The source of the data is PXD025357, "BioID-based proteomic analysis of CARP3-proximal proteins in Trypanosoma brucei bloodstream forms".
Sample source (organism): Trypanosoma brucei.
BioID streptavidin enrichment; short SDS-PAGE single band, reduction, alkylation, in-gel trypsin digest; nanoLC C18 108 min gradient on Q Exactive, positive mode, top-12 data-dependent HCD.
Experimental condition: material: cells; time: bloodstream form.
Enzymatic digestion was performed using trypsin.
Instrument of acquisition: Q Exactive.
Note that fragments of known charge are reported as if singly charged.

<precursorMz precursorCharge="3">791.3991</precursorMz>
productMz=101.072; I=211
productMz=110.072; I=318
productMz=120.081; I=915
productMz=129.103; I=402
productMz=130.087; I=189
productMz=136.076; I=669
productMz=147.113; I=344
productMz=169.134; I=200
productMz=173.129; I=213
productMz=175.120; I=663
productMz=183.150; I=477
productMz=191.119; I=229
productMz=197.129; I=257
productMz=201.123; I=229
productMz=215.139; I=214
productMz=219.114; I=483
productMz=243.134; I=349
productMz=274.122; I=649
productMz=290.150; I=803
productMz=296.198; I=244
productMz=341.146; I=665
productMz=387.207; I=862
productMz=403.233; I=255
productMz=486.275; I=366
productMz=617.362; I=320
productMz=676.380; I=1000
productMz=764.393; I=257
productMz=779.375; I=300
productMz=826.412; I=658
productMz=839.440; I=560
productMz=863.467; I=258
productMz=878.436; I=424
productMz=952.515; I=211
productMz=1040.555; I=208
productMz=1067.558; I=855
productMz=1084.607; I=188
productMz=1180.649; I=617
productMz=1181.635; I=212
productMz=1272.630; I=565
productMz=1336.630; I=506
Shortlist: {"IC[Carbamidomethyl]LVPENPISEQEVM[Oxidation]SLLER": "90%"}
PTMs: carbamidomethylation on C2 and oxidation on M15 | Elemental formula: C101H170N26O35S2 | Monoisotopic mass: 2371.1763 Da | Share of listed intensity explained: 31% | Backbone bonds with an ion: 9 of 19 | Protein match: ATP-dependent 6-phosphofructokinase (pfk, O15648) | Residues: 292-311 | Species: Trypanosoma brucei | Precursor neutral mass: 2371.175 Da | Cleavage: one end was not made by the enzyme
Marked peaks: imm(Q) (101.072), y1 (175.120), b2 (274.122), int PEN (341.146), b3 (387.207), b4 (486.275), y5 (617.362), y6 (764.393), b7 (826.412), y7 (863.467), y11 (1336.630)